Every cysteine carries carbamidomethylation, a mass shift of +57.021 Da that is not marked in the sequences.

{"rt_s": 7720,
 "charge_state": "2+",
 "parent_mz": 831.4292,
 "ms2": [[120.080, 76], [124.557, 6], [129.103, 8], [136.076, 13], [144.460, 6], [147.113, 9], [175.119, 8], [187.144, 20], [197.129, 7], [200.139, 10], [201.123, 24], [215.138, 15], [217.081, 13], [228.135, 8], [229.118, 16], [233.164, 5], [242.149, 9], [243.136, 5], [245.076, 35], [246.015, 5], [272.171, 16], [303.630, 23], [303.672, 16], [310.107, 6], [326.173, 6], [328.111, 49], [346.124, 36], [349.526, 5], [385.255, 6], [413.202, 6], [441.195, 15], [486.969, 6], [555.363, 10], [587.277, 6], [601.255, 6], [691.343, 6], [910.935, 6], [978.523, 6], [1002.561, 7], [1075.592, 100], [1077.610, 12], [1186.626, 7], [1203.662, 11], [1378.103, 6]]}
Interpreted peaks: 175.119 is y1 +R, 272.171 is y2 +P, 385.255 is y3 +L, 555.363 is y5 +GL, 978.523 is y8 +FFE, 1075.592 is y9 +P, 1203.662 is y10 +Q, 245.076 is b2 +DE, 346.124 is b3 +T, 587.277 is b5 +LQ, 1186.626 is y10-NH3, 328.111 is b3-H2O, 441.195 is b4-H2O, 217.081 is a2, 187.144 is internal TL-CO, 197.129 is internal TL-H2O, 215.138 is internal TL, 242.149 is internal LQ, 691.343 is internal PFFEGL, 120.080 is imm F
Top hit: DETLQPFFEGLLPR
Probability correct: 0.99
Modifications: none; Calculated monoisotopic mass: 1660.8461 Da; Precursor error: -1.3 ppm; Bonds covered: 9 of 13; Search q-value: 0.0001; Protein match: Pre-mRNA-splicing factor CWC22 homolog (CWC22, Q9HCG8); Organism: Homo sapiens; Residues whose order the peaks leave open: D1-E2, F7-E9, G10-L11

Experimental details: The study's record names Caenorhabditis elegans and Homo sapiens. Proteins were digested with trypsin. For these measurements the instrument was Q Exactive HF and fragmentation was done by HCD.